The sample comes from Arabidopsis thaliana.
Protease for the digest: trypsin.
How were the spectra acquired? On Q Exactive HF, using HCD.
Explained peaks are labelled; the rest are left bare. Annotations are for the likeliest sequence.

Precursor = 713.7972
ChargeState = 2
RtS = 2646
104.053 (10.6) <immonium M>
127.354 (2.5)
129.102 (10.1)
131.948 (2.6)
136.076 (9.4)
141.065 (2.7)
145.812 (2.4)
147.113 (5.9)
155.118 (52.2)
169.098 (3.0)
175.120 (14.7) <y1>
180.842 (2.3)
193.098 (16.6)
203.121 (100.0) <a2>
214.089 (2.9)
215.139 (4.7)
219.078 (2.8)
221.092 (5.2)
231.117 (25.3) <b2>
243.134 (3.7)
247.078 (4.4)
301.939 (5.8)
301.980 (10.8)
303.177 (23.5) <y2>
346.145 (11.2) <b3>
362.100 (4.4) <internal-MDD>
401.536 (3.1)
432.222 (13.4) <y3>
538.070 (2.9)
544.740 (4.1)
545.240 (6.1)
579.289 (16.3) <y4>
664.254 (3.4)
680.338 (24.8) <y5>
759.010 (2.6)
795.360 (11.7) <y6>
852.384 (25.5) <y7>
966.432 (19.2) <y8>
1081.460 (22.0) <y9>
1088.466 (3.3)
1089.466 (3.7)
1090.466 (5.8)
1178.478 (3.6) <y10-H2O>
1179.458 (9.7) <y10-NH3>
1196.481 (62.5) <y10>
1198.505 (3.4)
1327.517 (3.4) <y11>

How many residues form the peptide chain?
The peptide has 12 residues.

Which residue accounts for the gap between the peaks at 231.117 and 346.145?
Subtraction gives 115.028, which matches the residue mass of aspartate (D) (115.027).

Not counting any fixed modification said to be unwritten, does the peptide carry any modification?
Nope.

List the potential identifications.
* VMDDNGDTFEQR (99%)

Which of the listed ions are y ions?
y1, y2, y3, y4, y5, y6, y7, y8, y9, y10 and y11.

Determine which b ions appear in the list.
b2 and b3.

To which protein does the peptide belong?
(thale cress) hypothetical protein (AT9943_LOCUS10479, A0A7G2EJF0), residues 363 to 374; it is shared, with other genes numbering 3.

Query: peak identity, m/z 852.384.
m/z: 852.384 | Ion: y7 | Description: the last 7 residues (GDTFEQR), charge 1+